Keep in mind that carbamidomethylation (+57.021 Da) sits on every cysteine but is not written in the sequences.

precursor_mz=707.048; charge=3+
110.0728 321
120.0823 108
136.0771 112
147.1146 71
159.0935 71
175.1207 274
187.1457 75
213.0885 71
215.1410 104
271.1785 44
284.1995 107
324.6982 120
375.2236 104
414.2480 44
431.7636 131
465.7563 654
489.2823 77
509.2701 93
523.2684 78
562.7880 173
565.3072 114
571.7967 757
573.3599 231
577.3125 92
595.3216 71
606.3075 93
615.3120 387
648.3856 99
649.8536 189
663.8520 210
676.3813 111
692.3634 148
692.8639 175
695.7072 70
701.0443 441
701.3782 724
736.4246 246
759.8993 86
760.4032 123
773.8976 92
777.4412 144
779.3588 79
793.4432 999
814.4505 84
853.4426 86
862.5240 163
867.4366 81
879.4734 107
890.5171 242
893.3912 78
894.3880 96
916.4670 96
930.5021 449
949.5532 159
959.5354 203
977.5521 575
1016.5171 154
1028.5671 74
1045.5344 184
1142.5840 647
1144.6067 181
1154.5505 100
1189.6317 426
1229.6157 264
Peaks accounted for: y1 (175.1207), y4 (573.3599), y5 (736.4246), y6 (793.4432), y7 (930.5021), y7 2+ (465.7563), y8 (1045.5344), y8 2+ (523.2684), y9 (1142.5840), y9 2+ (571.7967), y10 (1229.6157), y10 2+ (615.3120), y14 2+ (853.4426), b3 (414.2480), b4 (577.3125), b5 (676.3813), b6 (777.4412), b7 (890.5171), b8 (977.5521), b8 2+ (489.2823), b10 (1189.6317), b10 2+ (595.3216), b11 2+ (663.8520), b12 2+ (692.3634), b13 2+ (773.8976), b15 2+ (916.4670), y2-NH3 (271.1785), y9-H2O 2+ (562.7880), y10-H2O 2+ (606.3075), b6-NH3 (760.4032), b8-H2O (959.5354), a5 (648.3856), a7 (862.5240), a8 (949.5532), p-H2O 3+ (701.0443), p-NH3 3+ (701.3782), internal TL-CO (187.1457), internal PD (213.0885), internal TL (215.1410), Imm-H (110.0728), Imm-Y (136.0771), Imm-W (159.0935), b12 2+ iso1 (692.8639)
Top candidate: RKEYVTLSPDHGYWVLR
Chance of being right: 99%
Calculated mass: 2118.1011 Da
Bond coverage: 13 of 16
Organism: Homo sapiens
Measured neutral mass: 2118.122 Da

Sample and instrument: Sample origin: Homo sapiens. The protein sample was treated with trypsin for digestion. Fragmented using HCD.